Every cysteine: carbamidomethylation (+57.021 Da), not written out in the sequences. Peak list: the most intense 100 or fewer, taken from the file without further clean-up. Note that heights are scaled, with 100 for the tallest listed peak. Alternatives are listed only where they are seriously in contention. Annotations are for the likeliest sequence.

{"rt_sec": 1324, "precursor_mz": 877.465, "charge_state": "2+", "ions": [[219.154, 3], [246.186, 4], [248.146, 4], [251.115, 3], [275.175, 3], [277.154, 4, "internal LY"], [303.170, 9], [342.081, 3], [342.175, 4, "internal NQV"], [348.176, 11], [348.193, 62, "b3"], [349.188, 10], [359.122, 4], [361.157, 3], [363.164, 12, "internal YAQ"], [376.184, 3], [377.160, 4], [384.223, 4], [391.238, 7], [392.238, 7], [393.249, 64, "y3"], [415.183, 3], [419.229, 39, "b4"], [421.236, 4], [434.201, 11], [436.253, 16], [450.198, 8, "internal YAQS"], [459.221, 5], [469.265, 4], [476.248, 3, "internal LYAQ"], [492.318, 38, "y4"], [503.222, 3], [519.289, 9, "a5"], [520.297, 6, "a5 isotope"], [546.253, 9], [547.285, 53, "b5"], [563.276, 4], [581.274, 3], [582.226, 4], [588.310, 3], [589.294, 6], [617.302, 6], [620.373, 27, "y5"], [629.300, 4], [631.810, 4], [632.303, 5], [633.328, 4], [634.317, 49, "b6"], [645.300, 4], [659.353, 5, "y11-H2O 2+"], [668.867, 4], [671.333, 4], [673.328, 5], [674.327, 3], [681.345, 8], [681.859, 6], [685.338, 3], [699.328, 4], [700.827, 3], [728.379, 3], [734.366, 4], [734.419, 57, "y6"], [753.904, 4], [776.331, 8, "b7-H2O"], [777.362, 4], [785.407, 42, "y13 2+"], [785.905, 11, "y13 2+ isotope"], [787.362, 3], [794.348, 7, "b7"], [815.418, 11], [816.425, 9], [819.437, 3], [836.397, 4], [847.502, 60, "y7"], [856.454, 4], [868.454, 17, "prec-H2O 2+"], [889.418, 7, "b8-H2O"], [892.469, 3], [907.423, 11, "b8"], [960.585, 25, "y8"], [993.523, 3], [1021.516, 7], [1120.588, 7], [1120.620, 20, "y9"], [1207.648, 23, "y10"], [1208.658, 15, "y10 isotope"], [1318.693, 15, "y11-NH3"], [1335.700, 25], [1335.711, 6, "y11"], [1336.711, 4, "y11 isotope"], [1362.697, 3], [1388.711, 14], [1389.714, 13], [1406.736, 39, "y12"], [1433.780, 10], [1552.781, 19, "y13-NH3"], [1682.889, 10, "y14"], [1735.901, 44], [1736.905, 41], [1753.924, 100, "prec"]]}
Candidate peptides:
#1 ALYAQSCLLNQVFVK | 0.99
Explained intensity: 66%
From protein: Elongation factor Ts (tsf, B2UPX5)
Position in protein: 243-257
Measured neutral mass: 1752.915 Da

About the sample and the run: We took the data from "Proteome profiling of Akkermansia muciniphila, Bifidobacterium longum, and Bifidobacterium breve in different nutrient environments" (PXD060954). This sample is of Akkermansia muciniphila ATCC BAA-835 origin. Cell pellets lysed in 8 M urea, reduced, FASP alkylation and trypsin digestion, C18 ZipTip desalting; nanoElute C18 (25 cm Aurora) separation on a timsTOF Pro in positive DDA-PASEF mode; spectral counting (NSAF) quantification. Recorded for this sample: strain: ATCC BAA-835; treatment: monoculture; medium: BHI base medium; material: cell pellet; time: 24 h. Protease for the digest: trypsin. Acquisition was done on timsTOF Pro.